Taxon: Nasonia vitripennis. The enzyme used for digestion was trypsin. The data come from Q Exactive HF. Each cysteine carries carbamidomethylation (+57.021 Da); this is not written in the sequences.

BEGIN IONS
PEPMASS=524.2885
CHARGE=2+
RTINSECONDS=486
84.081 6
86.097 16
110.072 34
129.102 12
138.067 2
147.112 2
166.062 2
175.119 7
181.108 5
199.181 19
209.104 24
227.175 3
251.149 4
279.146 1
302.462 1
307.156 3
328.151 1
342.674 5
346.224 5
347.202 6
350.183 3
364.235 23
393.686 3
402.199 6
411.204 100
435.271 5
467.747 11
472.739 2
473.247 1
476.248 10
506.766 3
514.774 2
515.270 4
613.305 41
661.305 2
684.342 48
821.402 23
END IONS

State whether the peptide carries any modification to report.
No, nothing to report.

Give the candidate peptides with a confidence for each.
{"LIHAHEATR": "99%"}

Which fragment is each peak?
175.119: y1
347.202: y3
476.248: y4
613.305: y5
307.156: y5(2+)
684.342: y6
342.674: y6(2+)
821.402: y7
411.204: y7(2+)
467.747: y8(2+)
227.175: b2
364.235: b3
435.271: b4
402.199: y7-H2O(2+)
346.224: b3-H2O
199.181: a2
181.108: internal-HA-CO
209.104: internal-HA
251.149: internal-IH
86.097: imm. L/I
110.072: imm. H